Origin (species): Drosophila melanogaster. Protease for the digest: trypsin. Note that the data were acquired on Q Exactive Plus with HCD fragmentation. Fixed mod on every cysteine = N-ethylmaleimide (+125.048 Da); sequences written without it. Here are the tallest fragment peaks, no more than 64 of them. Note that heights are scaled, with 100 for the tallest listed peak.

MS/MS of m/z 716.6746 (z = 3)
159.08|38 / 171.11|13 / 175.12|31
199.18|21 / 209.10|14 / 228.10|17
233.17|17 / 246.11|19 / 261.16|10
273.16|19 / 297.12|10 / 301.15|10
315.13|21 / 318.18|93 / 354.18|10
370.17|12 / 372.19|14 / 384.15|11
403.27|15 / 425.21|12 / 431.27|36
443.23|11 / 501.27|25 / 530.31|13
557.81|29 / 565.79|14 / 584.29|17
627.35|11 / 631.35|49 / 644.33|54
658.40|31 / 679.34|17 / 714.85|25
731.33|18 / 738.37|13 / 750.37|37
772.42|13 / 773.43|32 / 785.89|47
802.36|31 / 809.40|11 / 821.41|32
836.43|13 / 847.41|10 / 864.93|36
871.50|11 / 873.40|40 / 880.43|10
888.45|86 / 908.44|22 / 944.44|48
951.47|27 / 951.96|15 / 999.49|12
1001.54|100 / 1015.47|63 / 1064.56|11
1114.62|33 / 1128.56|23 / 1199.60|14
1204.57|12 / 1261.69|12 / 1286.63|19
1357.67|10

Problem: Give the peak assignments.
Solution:
175.12 y1
584.29 y5
731.33 y6
802.36 y7
873.40 y8
944.44 y9
1015.47 y10
1128.56 y11
1199.60 y12
1286.63 y13
1357.67 y14
679.34 y14²⁺
714.85 y15²⁺
750.37 y16²⁺
785.89 y17²⁺
821.41 y18²⁺
864.93 y19²⁺
908.44 y20²⁺
951.96 y21²⁺
159.08 b2
246.11 b3
1204.57 b15
738.37 y7-CH4SO
809.40 y8-CH4SO
880.43 y9-CH4SO
951.47 y10-CH4SO
1064.56 y11-CH4SO
228.10 b3-H2O
315.13 b4-H2O
301.15 internal SAAA

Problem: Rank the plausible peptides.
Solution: TGSSSSAAAAASAIAAAAM[Oxidation]SGQHR
Match confidence: very high
Looks chimeric with: GLFIIDDKQNLR [z=2] - b2 171.11, b3 318.18, b4 431.27, y4 530.31, y5 658.40, y6 773.43, y7 888.45, y8 1001.54, y9 1114.62, y10 1261.69